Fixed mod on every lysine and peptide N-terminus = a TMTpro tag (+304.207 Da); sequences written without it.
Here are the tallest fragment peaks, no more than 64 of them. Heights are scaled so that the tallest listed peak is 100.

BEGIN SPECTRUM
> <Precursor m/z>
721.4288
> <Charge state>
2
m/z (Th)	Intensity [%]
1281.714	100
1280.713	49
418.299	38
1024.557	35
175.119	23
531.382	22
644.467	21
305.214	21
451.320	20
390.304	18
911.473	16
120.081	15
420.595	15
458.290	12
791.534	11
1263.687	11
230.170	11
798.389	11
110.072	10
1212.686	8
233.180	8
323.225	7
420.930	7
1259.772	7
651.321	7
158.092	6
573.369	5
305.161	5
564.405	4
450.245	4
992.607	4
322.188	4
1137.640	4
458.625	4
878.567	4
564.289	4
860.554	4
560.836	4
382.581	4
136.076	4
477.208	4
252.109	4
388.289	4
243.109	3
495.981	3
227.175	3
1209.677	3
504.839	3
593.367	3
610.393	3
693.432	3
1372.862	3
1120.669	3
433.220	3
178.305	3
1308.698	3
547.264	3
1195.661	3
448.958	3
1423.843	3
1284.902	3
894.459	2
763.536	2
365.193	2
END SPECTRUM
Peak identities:
mz,ion
175.119,y1
322.188,y2
450.245,y3
564.289,y4
651.321,y5
798.389,y6
911.473,y7
1024.557,y8
418.299,b1
531.382,b2
644.467,b3
791.534,b4
878.567,b5
992.607,b6
1120.669,b7
158.092,y1-NH3
305.161,y2-NH3
433.220,y3-NH3
547.264,y4-NH3
860.554,b5-H2O
390.304,a1
763.536,a4
227.175,int. IL
243.109,int. NQ
477.208,int. FSNQ
120.081,imm. F
305.214,tag ion
Best hit: IILFSNQFR, probability 0.99
Formula: C62[13C]7H109N15[15N]2O16 | Calculated monoisotopic mass: 1440.8414 Da | Precursor error: +1.2 ppm | Intensity explained: 46% | Bonds covered: 8 of 8 | Protein match: Calcium-binding protein 39-like (Cab39l, Q9DB16) | Position in protein: 158-166 | Protein's organism: Mus musculus | Precursor neutral mass: 1440.843 Da | Stretches of unproven order: none

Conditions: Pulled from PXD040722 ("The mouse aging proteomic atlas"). The sample comes from Mus musculus. The sample: strain: C57BL/6J; genotype: wild type; mixed in run: ages 6, 15, 24 and 30 months. Proteolysis was carried out with trypsin. Analysis was carried out on Orbitrap Fusion Lumos.